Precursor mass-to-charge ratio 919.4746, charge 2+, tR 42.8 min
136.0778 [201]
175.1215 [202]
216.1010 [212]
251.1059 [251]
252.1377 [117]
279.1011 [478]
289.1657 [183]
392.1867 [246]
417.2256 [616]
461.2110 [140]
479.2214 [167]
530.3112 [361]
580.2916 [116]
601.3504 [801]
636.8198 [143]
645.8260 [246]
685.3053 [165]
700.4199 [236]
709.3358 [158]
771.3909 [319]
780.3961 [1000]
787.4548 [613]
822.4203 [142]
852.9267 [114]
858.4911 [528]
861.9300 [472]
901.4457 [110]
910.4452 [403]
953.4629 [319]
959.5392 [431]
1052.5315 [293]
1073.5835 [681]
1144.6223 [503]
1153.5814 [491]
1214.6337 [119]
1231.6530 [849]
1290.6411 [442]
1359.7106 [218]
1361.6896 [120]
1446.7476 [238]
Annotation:
175.1215 y1 +R
289.1657 y2 +N
417.2256 y3 +Q
530.3112 y4 +I
601.3504 y5 +A
700.4199 y6 +V
787.4548 y7 +S
858.4911 y8 +A
959.5392 y9 +T
1073.5835 y10 +N
1144.6223 y11 +A
1231.6530 y12 +S
1359.7106 y13 +Q
1446.7476 y14 +S
279.1011 b2 +YD
392.1867 b3 +I
479.2214 b4 +S
1214.6337 y12-NH3
461.2110 b4-H2O
251.1059 a2
216.1010 internal SQ
136.0778 immonium Y
ID: YDISQSANTASVAIQNR - 0.90
Calculated mass: 1836.8966 Da
Intensity explained: 62%
Cleavages seen: 15 of 16
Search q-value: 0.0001
Precursor neutral mass: 1836.935 Da
Order taken from the database: Y1-D2

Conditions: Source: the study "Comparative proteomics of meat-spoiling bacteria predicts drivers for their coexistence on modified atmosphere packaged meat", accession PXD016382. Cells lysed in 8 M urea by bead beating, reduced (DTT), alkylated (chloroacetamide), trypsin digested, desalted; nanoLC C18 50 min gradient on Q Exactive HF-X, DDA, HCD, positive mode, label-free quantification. Experimental condition: material: bacterial cells; medium: meat simulation medium; time: exponential growth phase. The digesting enzyme was trypsin. The measurements used Q Exactive HF-X as the mass spectrometer and HCD for fragmentation.